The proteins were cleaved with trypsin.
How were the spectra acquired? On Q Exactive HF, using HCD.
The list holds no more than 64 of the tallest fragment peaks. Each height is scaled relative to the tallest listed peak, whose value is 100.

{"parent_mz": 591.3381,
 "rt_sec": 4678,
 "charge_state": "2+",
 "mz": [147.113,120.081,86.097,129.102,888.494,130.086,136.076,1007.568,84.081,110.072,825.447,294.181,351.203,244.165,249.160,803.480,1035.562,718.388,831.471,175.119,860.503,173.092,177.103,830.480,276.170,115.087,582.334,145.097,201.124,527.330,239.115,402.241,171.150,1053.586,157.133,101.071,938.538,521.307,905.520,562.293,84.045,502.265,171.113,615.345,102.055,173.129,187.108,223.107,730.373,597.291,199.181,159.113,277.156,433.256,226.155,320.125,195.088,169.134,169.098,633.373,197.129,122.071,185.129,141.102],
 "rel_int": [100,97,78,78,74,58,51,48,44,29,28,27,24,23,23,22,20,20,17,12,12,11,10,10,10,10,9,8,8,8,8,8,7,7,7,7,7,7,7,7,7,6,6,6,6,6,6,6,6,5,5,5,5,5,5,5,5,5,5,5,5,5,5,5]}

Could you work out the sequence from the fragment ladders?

The uncharged mass of the precursor at m/z 591.3381 (2+) is 1180.662 Da.

The y ladder begins at 19.018 (water plus a proton) and is read from the C-terminus:
y1 147.113: +128.095 = K
y2 294.181: +147.068 = F
y3 351.203: +57.022 = G
y5 521.307: +170.104 = a gap (could be A + V, or G + L/I, in either order)
y? 905.520: +384.213 = a gap, not read here
Interval from the last y ion to the full peptide (MH+): 276.15 = a gap (could be L/I + Y, in either order)

b ladder, starting at 1.007 for a proton, read from the N-terminus:
b2 277.156: +276.149 = a gap (could be L/I + Y, in either order)
b3 433.256: +156.100 = R
b4 562.293: +129.037 = E
b? 718.388: +156.095 = a gap (could be R, or G + V, in either order)
b? 831.471: +113.083 = L/I
b? 888.494: +57.023 = G
b? 1035.562: +147.068 = F
Between the last b ion and the whole peptide (MH+ - H2O): 128.10 = K

Between the cleavages of b 562.293 and y 521.307, by the precursor mass: 99.08 = V
Between the cleavages of b 718.388 and y 521.307, by the precursor mass: 57.02 = G

What the steps support is {276.149}REVGLGFK; they leave the rest open. Leu and Ile weigh the same, so both are written L.

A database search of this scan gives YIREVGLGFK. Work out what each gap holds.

- YI: calculated 276.147, observed 276.149
Whole peptide: calculated 1180.660 Da, measured 1180.662.

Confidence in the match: very high
Peak annotations: 84.045 Imm-E-H2O, 84.081 Imm-K-NH3, 86.097 Imm-L/I, 102.055 Imm-E, 120.081 Imm-F, 129.102 y(1)-H2O, 130.086 y(1)-NH3, 136.076 Imm-Y, 147.113 y(1), 171.113 internal-GL, 249.160 a(2), 276.170 y(2)-H2O, 277.156 b(2), 294.181 y(2), 351.203 y(3), 433.256 b(3), 521.307 y(5), 562.293 b(4), 582.334 p-H2O++, 718.388 b(6), 803.480 a(7), 831.471 b(7), 860.503 a(8), 888.494 b(8), 905.520 y(8), 1007.568 a(9), 1035.562 b(9)